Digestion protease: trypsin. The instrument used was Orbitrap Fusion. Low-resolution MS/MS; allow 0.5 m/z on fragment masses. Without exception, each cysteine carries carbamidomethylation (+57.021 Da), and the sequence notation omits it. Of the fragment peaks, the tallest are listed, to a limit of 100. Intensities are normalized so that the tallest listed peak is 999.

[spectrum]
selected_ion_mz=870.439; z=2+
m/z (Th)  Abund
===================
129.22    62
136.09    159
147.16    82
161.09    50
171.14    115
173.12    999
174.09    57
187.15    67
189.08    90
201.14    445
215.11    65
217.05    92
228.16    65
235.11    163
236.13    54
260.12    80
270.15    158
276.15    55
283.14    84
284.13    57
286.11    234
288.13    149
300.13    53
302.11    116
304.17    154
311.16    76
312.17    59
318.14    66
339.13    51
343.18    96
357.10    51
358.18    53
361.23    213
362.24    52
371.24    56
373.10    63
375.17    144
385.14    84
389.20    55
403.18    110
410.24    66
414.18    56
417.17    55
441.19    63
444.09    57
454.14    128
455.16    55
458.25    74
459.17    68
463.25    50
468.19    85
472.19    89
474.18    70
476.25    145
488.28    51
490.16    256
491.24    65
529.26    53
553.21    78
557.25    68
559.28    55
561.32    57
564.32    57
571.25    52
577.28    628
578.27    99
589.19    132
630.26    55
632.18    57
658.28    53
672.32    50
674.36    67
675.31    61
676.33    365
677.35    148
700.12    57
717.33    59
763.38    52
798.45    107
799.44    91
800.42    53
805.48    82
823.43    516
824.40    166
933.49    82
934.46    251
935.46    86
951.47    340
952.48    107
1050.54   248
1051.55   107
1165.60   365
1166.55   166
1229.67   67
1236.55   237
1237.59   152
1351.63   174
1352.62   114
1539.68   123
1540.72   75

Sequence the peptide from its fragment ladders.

Neutral mass 1738.863 Da (precursor m/z 870.439, 2+).

y-ion ladder, read starting at the C-terminus, from H2O plus a proton (19.018):
y1 147.16: +128.14 = K/Q
y3 361.23: +214.07 = a mass that would fit D + V, or L/I + T
y5 577.28: +216.05 = a mass that would fit D + T, or E + S
y6 676.33: +99.05 = V
y7 823.43: +147.10 = F
y8 951.47: +128.04 = K/Q
y9 1050.54: +99.07 = V
y10 1165.60: +115.06 = D
y11 1236.55: +70.95 = A
y12 1351.63: +115.08 = D
y14 1539.68: +188.05 = a mass that would fit G + M, or S + T
From: last y ion; to: whole peptide (MH+); difference: 200.19 = a mass that would fit A + E, or L/I + S, or T + V

With a proton (1.007) as the starting point, the b ladder from the N-terminus reads:
b2 201.14: +200.13 = a mass that would fit A + E, or L/I + S, or T + V
b3 288.13: +86.99 = S
b4 389.20: +101.07 = T

What the steps support is [200.13 Da]STDADV(K/Q)FV[216.05 Da][214.07 Da](K/Q); they leave the rest open.

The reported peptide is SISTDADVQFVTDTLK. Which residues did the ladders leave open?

SI weighs 200.116, for the gap of 200.13.
TD weighs 216.075, for the gap of 216.05.
TL weighs 214.132, for the gap of 214.07.
Whole peptide: calculated 1738.863 Da, measured 1738.863.

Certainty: 99%
Peak identities:
| m/z | ion |
|---|---|
| 147.16 | y1 |
| 173.12 | a2 |
| 201.14 | b2 |
| 270.15 | b3-H2O |
| 288.13 | b3 |
| 343.18 | y3-H2O |
| 361.23 | y3 |
| 362.24 | y3 iso1 |
| 371.24 | b4-H2O |
| 389.20 | b4 |
| 458.25 | y4-H2O |
| 476.25 | y4 or a5 |
| 557.25 | b6-H2O |
| 559.28 | y5-H2O |
| 577.28 | y5 |
| 578.27 | y5 iso1 |
| 658.28 | y6-H2O |
| 672.32 | b7-H2O |
| 676.33 | y6 |
| 677.35 | y6 iso1 |
| 805.48 | y7-H2O |
| 823.43 | y7 |
| 824.40 | y7 iso1 |
| 933.49 | y8-H2O |
| 934.46 | y8-NH3 |
| 935.46 | y8-NH3 iso1 |
| 951.47 | y8 |
| 952.48 | y8 iso1 |
| 1050.54 | y9 |
| 1051.55 | y9 iso1 |
| 1165.60 | y10 |
| 1166.55 | y10 iso1 |
| 1236.55 | y11 |
| 1237.59 | y11 iso1 |
| 1351.63 | y12 |
| 1352.62 | y12 iso1 |
| 1539.68 | y14 |
| 1540.72 | y14 iso1 |